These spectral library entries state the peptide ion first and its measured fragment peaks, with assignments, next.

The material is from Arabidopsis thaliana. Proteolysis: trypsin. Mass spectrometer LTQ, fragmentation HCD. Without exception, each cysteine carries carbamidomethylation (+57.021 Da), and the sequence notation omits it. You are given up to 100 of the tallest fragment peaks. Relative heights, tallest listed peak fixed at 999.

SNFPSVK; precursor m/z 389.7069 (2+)
BEGIN PEAKS
ion 102.055: 13
ion 103.054: 23
ion 104.053: 16
ion 110.071: 42
ion 115.050: 25
ion 115.086: 13
ion 120.081: 999 <immonium F>
ion 128.107: 19
ion 129.066: 13
ion 129.102: 126 <y1-H2O>
ion 130.086: 76 <y1-NH3>
ion 131.049: 14
ion 132.102: 14
ion 136.076: 52
ion 143.117: 19
ion 145.061: 18
ion 147.112: 164 <y1>
ion 157.061: 45
ion 157.133: 14
ion 158.091: 18
ion 159.091: 31
ion 165.102: 98
ion 167.045: 13
ion 169.133: 21
ion 170.060: 30
ion 171.076: 16
ion 171.113: 13
ion 173.128: 52
ion 174.087: 13 <a2>
ion 175.119: 111
ion 177.102: 14
ion 183.112: 21
ion 185.055: 48 <b2-NH3>
ion 185.091: 14
ion 185.164: 35
ion 186.124: 16
ion 187.107: 12
ion 189.086: 15
ion 197.128: 31
ion 201.122: 79
ion 202.082: 139 <b2>
ion 204.133: 43
ion 207.112: 19
ion 213.159: 27
ion 215.139: 15
ion 216.098: 18
ion 217.134: 19
ion 218.149: 17
ion 219.149: 52
ion 221.367: 12
ion 228.134: 16
ion 233.093: 13
ion 234.123: 13
ion 242.081: 15
ion 243.145: 90
ion 245.127: 14
ion 246.181: 22 <y2>
ion 247.143: 14
ion 249.160: 12
ion 250.117: 29
ion 255.147: 12
ion 259.107: 29
ion 260.196: 12
ion 262.140: 17
ion 266.149: 14
ion 272.136: 17
ion 272.171: 65
ion 275.171: 59
ion 276.129: 50
ion 284.164: 18
ion 288.203: 41
ion 289.163: 26
ion 304.127: 27
ion 306.676: 16
ion 317.218: 16
ion 333.211: 43 <y3>
ion 338.183: 13
ion 339.165: 20
ion 357.212: 28
ion 371.225: 17
ion 372.190: 24
ion 430.265: 121 <y4>
ion 454.264: 35
ion 468.259: 18
ion 485.282: 223
ion 500.285: 18
ion 502.298: 99
ion 532.311: 34
ion 545.306: 16
ion 564.350: 18
ion 577.334: 66 <y5>
ion 580.310: 16
ion 591.295: 12
ion 613.327: 67
ion 630.355: 23
ion 631.368: 19
ion 632.341: 27
ion 664.331: 17
ion 674.346: 28 <y6-NH3>
ion 691.375: 13 <y6>
END PEAKS
Confidence: 0.99

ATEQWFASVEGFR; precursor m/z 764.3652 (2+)
BEGIN PEAKS
ion 100.076: 49
ion 101.071: 145 <immonium Q>
ion 102.055: 198 <immonium E>
ion 104.053: 69
ion 110.071: 125
ion 120.081: 477 <immonium F>
ion 127.086: 55
ion 129.066: 107
ion 129.102: 171
ion 130.065: 70
ion 130.086: 58
ion 133.061: 69
ion 133.086: 187
ion 136.075: 320
ion 145.097: 148 <a2>
ion 147.076: 111
ion 147.101: 178
ion 147.113: 117
ion 155.081: 280 <b2-H2O>
ion 156.076: 165
ion 157.133: 90
ion 159.091: 352 <immonium W>
ion 159.112: 242 <internal-SV-CO>
ion 171.113: 56
ion 171.149: 59
ion 173.092: 198 <b2>
ion 173.128: 96
ion 175.119: 296 <y1>
ion 183.149: 57
ion 185.129: 61
ion 185.164: 109
ion 187.107: 91 <internal-SV>
ion 199.180: 81
ion 200.139: 111
ion 201.123: 143 <internal-VE-CO>
ion 211.143: 79
ion 212.103: 62
ion 213.086: 82 <internal-TE-H2O>
ion 213.159: 98
ion 215.139: 56
ion 217.081: 57
ion 223.107: 50
ion 226.118: 61
ion 227.175: 85
ion 228.133: 129
ion 229.117: 75 <internal-VE>
ion 231.096: 70 <internal-TE>
ion 233.165: 66
ion 240.097: 307 <internal-EQ-H2O>
ion 245.075: 62
ion 253.130: 73
ion 258.108: 345 <internal-EQ>
ion 261.159: 65
ion 270.180: 76
ion 277.117: 55
ion 284.124: 310 <b3-H2O>
ion 287.149: 62
ion 302.135: 81 <b3>
ion 306.158: 51
ion 310.211: 49
ion 315.139: 64
ion 319.160: 177
ion 341.217: 53
ion 344.144: 158
ion 359.155: 147 <internal-TEQ>
ion 379.208: 331 <y3>
ion 385.182: 73
ion 412.181: 106 <b4-H2O>
ion 426.176: 101
ion 430.192: 179 <b4>
ion 445.186: 97
ion 461.248: 94
ion 484.259: 80
ion 508.250: 243 <y4>
ion 571.245: 56
ion 574.328: 50
ion 588.274: 75 <a5>
ion 591.366: 75
ion 598.256: 59 <b5-H2O>
ion 604.794: 112 <y10-H2O(2+)>
ion 607.318: 155 <y5>
ion 616.270: 130 <b5>
ion 694.351: 471 <y6>
ion 794.362: 54
ion 816.462: 107
ion 895.412: 108
ion 906.473: 52
ion 912.455: 999 <y8>
ion 915.527: 102
ion 944.466: 92
ion 986.560: 76
ion 1008.493: 52
ion 1073.594: 162
ion 1098.534: 649 <y9>
ion 1185.626: 56
ion 1187.614: 60
ion 1209.584: 55
ion 1226.588: 148 <y10>
ion 1355.637: 56 <y11>
ion 1363.763: 51
END PEAKS
Confidence: 0.99